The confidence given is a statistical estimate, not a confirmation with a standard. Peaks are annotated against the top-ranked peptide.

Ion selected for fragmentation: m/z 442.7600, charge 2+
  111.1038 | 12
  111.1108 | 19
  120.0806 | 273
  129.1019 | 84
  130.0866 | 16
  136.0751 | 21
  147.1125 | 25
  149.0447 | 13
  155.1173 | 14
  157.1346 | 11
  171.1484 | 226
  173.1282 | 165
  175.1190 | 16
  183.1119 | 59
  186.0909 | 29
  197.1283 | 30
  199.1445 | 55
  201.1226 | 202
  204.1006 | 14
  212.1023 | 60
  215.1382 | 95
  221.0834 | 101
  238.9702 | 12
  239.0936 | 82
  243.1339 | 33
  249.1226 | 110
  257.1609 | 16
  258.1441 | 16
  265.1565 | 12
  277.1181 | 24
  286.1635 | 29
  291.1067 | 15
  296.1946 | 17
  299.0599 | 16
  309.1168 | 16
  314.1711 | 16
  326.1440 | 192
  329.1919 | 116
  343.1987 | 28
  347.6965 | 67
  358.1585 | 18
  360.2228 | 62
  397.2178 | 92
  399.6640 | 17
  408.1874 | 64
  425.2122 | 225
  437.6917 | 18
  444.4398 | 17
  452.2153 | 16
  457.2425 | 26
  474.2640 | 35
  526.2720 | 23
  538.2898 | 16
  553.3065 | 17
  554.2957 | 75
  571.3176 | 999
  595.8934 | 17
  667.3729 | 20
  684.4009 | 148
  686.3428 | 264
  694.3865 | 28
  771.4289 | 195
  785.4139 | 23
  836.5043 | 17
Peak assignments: y5 = 571.3176 | internal PNNV = 425.2122 | b2 = 201.1226 | y7 = 771.4289 | internal PNN = 326.1440 | a2 = 173.1282 | y6 = 684.4009 | y1-H2O = 129.1019 | y5-NH3 = 554.2957 | y3 = 360.2228 | internal PN = 212.1023 | b2-H2O = 183.1119 | y4 = 474.2640 | y5++ = 286.1635 | y3-NH3 = 343.1987 | y4-NH3 = 457.2425 | y1 = 147.1125 | y6-NH3 = 667.3729 | b3-H2O = 296.1946 | y1-NH3 = 130.0866
ID: ISIPNNVK (99%)
Modified residues: none
Calculated monoisotopic mass: 883.5127 Da
Error: -8.2 ppm
Matched intensity: 56%
Bonds covered: 6 of 7

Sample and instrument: Source organism: Homo sapiens. Proteolysis: trypsin. The data were collected using HCD fragmentation.